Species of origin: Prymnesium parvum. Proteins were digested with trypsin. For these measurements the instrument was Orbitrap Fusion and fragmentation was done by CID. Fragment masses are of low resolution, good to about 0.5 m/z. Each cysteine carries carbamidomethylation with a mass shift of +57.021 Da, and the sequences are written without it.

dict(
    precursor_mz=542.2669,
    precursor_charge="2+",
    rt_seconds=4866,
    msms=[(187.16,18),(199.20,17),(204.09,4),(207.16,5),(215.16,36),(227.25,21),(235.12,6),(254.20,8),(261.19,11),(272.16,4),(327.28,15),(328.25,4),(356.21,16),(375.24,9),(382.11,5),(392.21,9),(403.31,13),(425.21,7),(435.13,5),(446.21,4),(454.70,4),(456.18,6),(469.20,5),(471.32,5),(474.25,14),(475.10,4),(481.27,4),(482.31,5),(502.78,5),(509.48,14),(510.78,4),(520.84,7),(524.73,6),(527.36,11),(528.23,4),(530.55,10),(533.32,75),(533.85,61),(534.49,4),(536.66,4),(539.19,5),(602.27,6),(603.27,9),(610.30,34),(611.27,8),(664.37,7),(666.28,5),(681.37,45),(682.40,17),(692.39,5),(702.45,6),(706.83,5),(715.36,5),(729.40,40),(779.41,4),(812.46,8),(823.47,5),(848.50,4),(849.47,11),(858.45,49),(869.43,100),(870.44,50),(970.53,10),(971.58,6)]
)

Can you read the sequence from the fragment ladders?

Precursor m/z = 542.2669, charge = 2+, neutral mass = 1082.519 Da.

Beginning at water plus a proton (19.018), read the y ions from the C-terminus:
y2 204.09: +185.07 = a gap consistent with A + N, or G + K/Q
y3 261.19: +57.10 = G
y4 392.21: +131.02 = M
y5 539.19: +146.98 = F
y6 610.30: +71.11 = A
y7 681.37: +71.07 = A
y8 812.46: +131.09 = M
y9 869.43: +56.97 = G
y10 970.53: +101.10 = T
MH+ - last y ion: 113.00 = L/I

b series, N-terminal residue first, counted from a proton (1.007):
b2 215.16: +214.15 = a gap consistent with D + V, or L/I + T
b3 272.16: +57.00 = G
b4 403.31: +131.15 = M
b5 474.25: +70.94 = A
b7 692.39: +218.14 = a gap consistent with A + F, or A + M(+15.99), or M + S
b8 823.47: +131.08 = M
From the last b ion to the whole peptide (MH+ - H2O): 242.05 = a gap consistent with E + L/I, or K/Q + N

Sequence with mass gaps: LTGMAAFMG<gap 185.07>. Leu and Ile weigh the same, so both are written L.

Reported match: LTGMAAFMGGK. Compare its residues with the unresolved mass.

- GK: calculated 185.116, observed 185.07
Whole peptide: calculated 1082.525 Da, measured 1082.519.

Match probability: 99%
Annotated peaks:
869.43 → y9
533.32 → precursor-H2O 2+
870.44 → y9 M+1
681.37 → y7
215.16 → b2
610.30 → y6
187.16 → a2 or y2-NH3
682.40 → y7 M+1
474.25 → b5
403.31 → b4
261.19 → y3
527.36 → b6-H2O
970.53 → y10
375.24 → a4 or y4-NH3
392.21 → y4
812.46 → y8
254.20 → b3-H2O
611.27 → y6 M+1
971.58 → y10 M+1
456.18 → b5-H2O
539.19 → y5
823.47 → b8
692.39 → b7
204.09 → y2
528.23 → b6-H2O M+1
272.16 → b3
475.10 → b5 M+1